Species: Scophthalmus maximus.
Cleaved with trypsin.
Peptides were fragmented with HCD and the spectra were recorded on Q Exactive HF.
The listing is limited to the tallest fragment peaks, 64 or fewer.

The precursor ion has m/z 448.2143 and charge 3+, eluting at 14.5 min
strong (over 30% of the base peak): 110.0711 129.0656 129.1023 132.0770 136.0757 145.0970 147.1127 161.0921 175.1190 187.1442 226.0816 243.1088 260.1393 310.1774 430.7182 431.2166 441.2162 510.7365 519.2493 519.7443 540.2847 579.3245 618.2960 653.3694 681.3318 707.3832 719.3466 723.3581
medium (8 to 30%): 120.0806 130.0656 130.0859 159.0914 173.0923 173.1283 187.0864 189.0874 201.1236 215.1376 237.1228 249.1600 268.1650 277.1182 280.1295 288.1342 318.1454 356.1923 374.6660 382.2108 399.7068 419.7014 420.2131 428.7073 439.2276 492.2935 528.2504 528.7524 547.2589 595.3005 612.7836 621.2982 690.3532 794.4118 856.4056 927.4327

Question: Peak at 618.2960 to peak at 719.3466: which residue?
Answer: That is a gap of 101.0506, so it matches threonine (T) (residue mass 101.0477).

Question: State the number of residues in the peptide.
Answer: The peptide has 11 residues.

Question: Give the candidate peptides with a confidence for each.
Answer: TWQAHTAAWDR (very high)

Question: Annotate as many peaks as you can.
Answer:
110.0711 → imm. H
159.0914 → imm. W
175.1190 → y1
260.1393 → a2
288.1342 → b2
419.7014 → y7-H2O^2
428.7073 → y7^2
519.2493 → y9-H2O^2
519.7443 → y9-NH3^2
528.2504 → y9^2
528.7524 → y9^2+i
547.2589 → y4
612.7836 → y10-NH3^2
618.2960 → y5
621.2982 → y10^2
719.3466 → y6
856.4056 → y7
927.4327 → y8
Looks chimeric with: TSQSFGLR [z=2] - b2 189.0874, y4 492.2935, y5 579.3245, y6 707.3832, y7 794.4118